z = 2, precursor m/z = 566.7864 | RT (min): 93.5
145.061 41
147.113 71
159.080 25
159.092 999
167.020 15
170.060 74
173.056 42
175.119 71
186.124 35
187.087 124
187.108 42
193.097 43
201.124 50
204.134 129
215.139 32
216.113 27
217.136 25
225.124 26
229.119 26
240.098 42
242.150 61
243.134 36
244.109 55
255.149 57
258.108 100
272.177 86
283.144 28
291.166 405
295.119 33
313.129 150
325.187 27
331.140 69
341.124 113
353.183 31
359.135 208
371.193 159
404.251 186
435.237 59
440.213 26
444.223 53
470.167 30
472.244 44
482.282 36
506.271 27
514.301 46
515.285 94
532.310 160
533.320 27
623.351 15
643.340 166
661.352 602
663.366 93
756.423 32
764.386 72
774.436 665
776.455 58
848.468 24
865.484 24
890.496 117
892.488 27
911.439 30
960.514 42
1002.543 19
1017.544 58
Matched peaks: y1 +K 147.113, y2 +G 204.134, y3 +S 291.166, y4 +I 404.251, y5 +Q 532.310, y6 +E 661.352, y7 +L 774.436, y8 +W 960.514, y9 +G 1017.544, b2 +N[+0.9840]G 173.056, b3 +W 359.135, y2-H2O 186.124, y2-NH3 187.108, y5-H2O 514.301, y5-NH3 515.285, y6-H2O 643.340, y7-H2O 756.423, y8-NH3 2+ 472.244, b3-H2O 341.124, a2 145.061, a3 331.140, int. IS 201.124, int. LE-CO 215.139, int. GW-CO 216.113, int. LE-H2O 225.124, int. EQ-H2O 240.098, int. QI 242.150, int. LE 243.134, int. GW 244.109, int. EQ 258.108, int. LEQ-H2O 353.183, int. LEQ 371.193, immonium W 159.092
Likeliest peptide: N[+0.9840]GWLEQISGK
Posterior probability: 0.99
Alternatives: none found
PTMs: deamidation on N1
Formula: C50H77N13O17
Theoretical neutral mass: 1131.5560 Da
Mass error: +1.9 ppm
Observed mass: 1131.558 Da
Residues the ladder does not order: none

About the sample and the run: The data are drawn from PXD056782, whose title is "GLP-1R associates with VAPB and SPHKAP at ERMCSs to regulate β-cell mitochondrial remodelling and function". Species of origin: Rattus norvegicus. The study asks how the activated GLP-1 receptor in pancreatic beta cells links to mitochondrial remodelling. Anti-FLAG co-immunoprecipitates from rat INS-1 832/3 cells stably expressing SNAP/FLAG-tagged human GLP-1R were analysed by label-free LC-MS/MS to define receptor interactors under vehicle versus brief agonist stimulation. Experimental condition: material: beta cell line (insulinoma cells); extract: anti-FLAG co-immunoprecipitate, on-bead tryptic digest. The enzyme used for digestion was trypsin. How were the spectra acquired? On Q Exactive, using HCD.